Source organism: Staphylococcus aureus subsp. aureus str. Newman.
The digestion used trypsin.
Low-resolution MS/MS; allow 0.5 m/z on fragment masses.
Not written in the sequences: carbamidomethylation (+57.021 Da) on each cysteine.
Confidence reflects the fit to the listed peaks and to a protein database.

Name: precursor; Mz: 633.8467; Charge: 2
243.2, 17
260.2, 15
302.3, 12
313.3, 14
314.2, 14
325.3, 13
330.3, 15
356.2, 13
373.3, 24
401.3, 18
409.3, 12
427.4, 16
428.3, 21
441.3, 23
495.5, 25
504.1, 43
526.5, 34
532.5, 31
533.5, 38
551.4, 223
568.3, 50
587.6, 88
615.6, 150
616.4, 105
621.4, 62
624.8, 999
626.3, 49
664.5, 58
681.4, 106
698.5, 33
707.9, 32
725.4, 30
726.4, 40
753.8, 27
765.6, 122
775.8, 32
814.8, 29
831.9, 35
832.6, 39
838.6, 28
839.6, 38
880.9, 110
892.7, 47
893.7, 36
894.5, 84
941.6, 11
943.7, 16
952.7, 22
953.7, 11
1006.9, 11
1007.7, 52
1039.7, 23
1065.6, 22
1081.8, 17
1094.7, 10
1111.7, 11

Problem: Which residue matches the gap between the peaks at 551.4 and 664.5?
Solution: The observed gap, 113.1, agrees with the residue mass of leucine or isoleucine (L/I), 113.1.

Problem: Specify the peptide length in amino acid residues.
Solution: It has 11 residues.

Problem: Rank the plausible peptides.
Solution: QMLETIPGLEK(+8), probability 99%

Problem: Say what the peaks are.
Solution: 243.2 is b2-NH3+, 260.2 is b2+, 373.3 is b3+, 533.5 is y5-H2O+, 551.4 is y5+, 624.8 is precursor-H2O++, 664.5 is y6+, 698.5 is b6-H2O+, 765.6 is y7+, 894.5 is y8+, 1007.7 is y9+